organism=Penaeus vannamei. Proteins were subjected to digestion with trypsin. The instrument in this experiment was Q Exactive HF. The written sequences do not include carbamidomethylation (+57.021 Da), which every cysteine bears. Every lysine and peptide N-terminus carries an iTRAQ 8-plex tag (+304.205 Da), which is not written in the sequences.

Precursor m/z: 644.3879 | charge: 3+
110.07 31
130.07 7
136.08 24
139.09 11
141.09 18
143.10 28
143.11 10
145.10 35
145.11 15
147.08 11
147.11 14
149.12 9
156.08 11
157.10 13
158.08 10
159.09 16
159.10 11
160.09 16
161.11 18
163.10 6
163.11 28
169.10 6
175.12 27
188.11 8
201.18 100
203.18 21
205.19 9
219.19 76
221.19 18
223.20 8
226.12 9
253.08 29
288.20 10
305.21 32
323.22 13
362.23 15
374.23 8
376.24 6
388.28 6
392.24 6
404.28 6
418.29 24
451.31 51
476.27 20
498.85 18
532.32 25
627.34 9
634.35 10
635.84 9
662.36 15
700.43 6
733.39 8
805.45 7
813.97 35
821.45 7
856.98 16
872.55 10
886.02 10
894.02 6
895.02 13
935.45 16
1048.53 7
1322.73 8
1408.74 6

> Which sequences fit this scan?
GNWASDLKK - high

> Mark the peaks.
451.31 [y1] | 498.85 [y3++] | 362.23 [b1] | 476.27 [b2] | 662.36 [b3] | 733.39 [b4] | 935.45 [b6] | 1048.53 [b7] | 634.35 [a3] | 159.09 [immonium W]

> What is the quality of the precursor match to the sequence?
Error +0.7 ppm vs. calculated m/z 644.3874.